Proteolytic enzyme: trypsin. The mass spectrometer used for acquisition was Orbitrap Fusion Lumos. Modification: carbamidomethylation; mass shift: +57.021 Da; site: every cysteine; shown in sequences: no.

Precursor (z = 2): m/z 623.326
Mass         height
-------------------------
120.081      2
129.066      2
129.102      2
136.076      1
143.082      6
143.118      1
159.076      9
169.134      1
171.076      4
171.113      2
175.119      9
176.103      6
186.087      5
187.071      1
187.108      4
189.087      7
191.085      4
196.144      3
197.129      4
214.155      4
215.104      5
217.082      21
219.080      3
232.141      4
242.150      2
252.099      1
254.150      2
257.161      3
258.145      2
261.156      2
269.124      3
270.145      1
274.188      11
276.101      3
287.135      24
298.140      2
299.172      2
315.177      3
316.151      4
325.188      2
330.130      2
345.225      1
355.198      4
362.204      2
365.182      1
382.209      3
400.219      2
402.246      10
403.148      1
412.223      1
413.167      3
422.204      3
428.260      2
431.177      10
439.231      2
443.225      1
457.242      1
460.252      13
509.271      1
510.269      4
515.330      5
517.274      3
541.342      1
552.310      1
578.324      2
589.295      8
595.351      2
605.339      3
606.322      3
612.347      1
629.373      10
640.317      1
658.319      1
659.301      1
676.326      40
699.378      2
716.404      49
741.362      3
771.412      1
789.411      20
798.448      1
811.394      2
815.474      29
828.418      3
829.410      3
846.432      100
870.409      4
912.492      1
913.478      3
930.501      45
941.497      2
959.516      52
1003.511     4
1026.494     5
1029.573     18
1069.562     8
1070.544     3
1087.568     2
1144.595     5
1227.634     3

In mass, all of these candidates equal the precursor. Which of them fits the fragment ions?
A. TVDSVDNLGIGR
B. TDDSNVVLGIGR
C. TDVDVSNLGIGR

C

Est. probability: 99%
Labelled peaks:
- y1+, 175.119
- a2+, 189.087
- b2+, 217.082
- y2+, 232.141
- b3-H2O+, 298.140
- b3+, 316.151
- internal DVD, 330.130
- y3+, 345.225
- y4+, 402.246
- b4-H2O+, 413.167
- b4+, 431.177
- y9-NH3++, 457.242
- y5+, 515.330
- y6-NH3+, 612.347
- y6+, 629.373
- y7-NH3+, 699.378
- y7+, 716.404
- y8-NH3+, 798.448
- y8+, 815.474
- y9-H2O+, 912.492
- y9-NH3+, 913.478
- y9+, 930.501
- y10+, 1029.573
- y11+, 1144.595
Further peaks fit a co-eluting peptide: SMGVETMFSQK/2 at m/z 622.79, with b2+ 219.080, b3+ 276.101, y3+ 362.204, y4+ 509.271, y5+ 640.317, y6+ 741.362, y7+ 870.409, y9+ 1026.494